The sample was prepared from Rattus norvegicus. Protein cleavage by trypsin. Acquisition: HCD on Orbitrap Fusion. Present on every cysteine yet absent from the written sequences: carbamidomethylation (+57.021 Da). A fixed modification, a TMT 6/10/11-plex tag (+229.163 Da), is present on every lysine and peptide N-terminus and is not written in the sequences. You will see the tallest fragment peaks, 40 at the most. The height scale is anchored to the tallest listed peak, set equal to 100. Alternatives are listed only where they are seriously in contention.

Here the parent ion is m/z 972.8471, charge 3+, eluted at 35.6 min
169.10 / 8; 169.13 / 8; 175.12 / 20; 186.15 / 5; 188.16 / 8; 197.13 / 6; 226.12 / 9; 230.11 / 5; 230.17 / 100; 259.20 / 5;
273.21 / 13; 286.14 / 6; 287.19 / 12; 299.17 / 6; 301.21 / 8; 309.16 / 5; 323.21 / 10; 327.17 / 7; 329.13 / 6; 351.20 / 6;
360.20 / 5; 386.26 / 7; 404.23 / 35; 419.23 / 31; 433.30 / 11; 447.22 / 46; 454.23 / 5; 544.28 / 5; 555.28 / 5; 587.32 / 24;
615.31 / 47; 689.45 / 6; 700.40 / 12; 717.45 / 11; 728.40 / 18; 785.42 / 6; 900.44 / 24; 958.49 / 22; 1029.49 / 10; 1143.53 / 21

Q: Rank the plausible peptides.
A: GCPALGDENVPVYKPQTLDTQR (confident)

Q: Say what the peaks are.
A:
whole tag	230.17
b4	615.31
b2	447.22
y3	404.23
a2	419.23
a4	587.32
b7	900.44
y8	958.49
b9	1143.53
y1	175.12
b5	728.40
a5	700.40
b1	287.19
internal PVYK	717.45
b8	1029.49
internal PQ	226.12
internal VP-CO	169.13
internal PA	169.10
internal PQT	327.17
internal CPA	329.13
internal VP	197.13
b6	785.42
internal LGD	286.14
internal PALGD	454.23
internal QT	230.11
a1	259.20
internal PQT-H2O	309.16
b3	544.28
internal PQTLD	555.28